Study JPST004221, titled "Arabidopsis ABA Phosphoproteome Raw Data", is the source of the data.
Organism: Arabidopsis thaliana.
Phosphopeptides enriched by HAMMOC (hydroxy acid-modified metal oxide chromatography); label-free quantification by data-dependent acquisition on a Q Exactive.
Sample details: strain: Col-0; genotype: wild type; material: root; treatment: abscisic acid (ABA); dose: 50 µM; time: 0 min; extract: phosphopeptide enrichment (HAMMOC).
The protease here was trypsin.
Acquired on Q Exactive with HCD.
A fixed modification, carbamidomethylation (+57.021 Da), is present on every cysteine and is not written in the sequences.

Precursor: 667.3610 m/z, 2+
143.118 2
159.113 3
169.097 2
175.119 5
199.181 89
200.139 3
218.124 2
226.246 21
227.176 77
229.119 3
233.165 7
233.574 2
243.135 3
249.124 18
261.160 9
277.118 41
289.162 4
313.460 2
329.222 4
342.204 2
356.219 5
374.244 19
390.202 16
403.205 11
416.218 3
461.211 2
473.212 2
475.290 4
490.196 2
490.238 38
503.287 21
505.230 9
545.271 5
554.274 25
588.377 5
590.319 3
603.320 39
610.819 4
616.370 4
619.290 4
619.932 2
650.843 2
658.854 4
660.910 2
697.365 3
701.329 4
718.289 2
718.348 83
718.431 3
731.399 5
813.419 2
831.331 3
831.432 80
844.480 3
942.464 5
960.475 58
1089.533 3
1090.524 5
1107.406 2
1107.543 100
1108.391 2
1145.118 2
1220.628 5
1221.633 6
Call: LLFELDLSNNR [99%]
Modified residues: none
Precursor mass error: +2.8 ppm
Intensity explained: 90%
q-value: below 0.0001
Stretches of unproven order: none
Matched peaks:
175.119 y1
199.181 a2
227.176 b2
229.119 internal-LD
233.165 internal-LF-CO
243.135 internal-EL
249.124 internal-FE-CO
261.160 internal-LF
277.118 internal-FE
289.162 y2
342.204 internal-LDL
374.244 b3
390.202 internal-LFE
403.205 y3
416.218 y7^2
473.212 y4-NH3
475.290 a4
490.238 y4
503.287 b4
505.230 internal-FELD
545.271 y9-H2O^2
554.274 y9^2
588.377 a5
603.320 y5
610.819 y10^2
616.370 b5
718.348 y6
731.399 b6
813.419 y7-H2O
831.432 y7
844.480 b7
942.464 y8-H2O
960.475 y8
1089.533 y9-H2O
1090.524 y9-NH3
1107.543 y9
1220.628 y10
1221.633 y10+i